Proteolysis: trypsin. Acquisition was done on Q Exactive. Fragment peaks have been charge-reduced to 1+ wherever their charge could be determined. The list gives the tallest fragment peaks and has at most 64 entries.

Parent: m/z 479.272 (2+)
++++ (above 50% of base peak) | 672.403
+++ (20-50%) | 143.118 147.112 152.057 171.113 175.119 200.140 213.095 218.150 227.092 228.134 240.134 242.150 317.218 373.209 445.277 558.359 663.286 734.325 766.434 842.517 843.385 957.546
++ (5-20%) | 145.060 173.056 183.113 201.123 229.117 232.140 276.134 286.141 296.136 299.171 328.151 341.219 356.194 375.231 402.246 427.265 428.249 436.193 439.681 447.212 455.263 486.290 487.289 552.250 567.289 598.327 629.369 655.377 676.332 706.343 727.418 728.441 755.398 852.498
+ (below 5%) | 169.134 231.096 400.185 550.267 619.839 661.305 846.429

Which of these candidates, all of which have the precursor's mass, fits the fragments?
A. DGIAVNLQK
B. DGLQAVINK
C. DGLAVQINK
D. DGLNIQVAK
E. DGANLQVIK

Candidate D: DGLNIQVAK.

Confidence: 0.99
Peak identities: a2 (145.06), y1 (147.11), b2 (173.06), y2-18 (200.14), y2-17 (201.12), y2 (218.15), b3 (286.14), QVA internal (299.17), y3 (317.22), LNI internal (341.22), NIQ internal (356.19), b4 (400.19), y4-18 (427.27), y4-17 (428.25), y4 (445.28), NIQV internal (455.26), y5 (558.36), y6-17 (655.38), y6 (672.40), y8 (842.52)